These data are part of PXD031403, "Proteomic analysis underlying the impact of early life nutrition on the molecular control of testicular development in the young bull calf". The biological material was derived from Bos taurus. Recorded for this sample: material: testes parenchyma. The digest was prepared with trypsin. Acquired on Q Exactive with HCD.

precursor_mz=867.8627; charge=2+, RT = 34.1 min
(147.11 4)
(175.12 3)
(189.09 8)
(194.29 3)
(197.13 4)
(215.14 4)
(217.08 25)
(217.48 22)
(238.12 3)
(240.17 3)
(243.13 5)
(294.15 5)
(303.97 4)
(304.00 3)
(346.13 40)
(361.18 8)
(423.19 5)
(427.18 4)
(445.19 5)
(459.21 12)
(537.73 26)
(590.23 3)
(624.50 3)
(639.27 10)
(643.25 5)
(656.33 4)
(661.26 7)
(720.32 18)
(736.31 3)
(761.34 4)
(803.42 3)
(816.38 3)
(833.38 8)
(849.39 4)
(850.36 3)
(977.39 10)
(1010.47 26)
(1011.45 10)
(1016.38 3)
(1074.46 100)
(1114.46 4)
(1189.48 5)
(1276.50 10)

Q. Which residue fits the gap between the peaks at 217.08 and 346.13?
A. Gap of 129.05 observed, consistent with residue mass 129.04 for glutamate (E).

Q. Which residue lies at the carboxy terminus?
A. K, that is, lysine.

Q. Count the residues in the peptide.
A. 15 residues long.

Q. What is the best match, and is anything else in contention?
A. SEELSDPPC(cam)PAEEM(ox)K
Estimated confidence: very high, 99%

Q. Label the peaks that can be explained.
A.
* 147.11 = y1
* 189.09 = a2
* 215.14 = internal EL-28
* 217.08 = b2
* 243.13 = internal EL
* 294.15 = y2
* 346.13 = b3
* 423.19 = y3
* 427.18 = internal PAEE
* 445.19 = internal ELSD
* 459.21 = b4
* 537.73 = y9(2+)
* 643.25 = b6-18
* 656.33 = y6-64
* 661.26 = b6
* 720.32 = y6
* 977.39 = y8
* 1074.46 = y9
* 1189.48 = y10
* 1276.50 = y11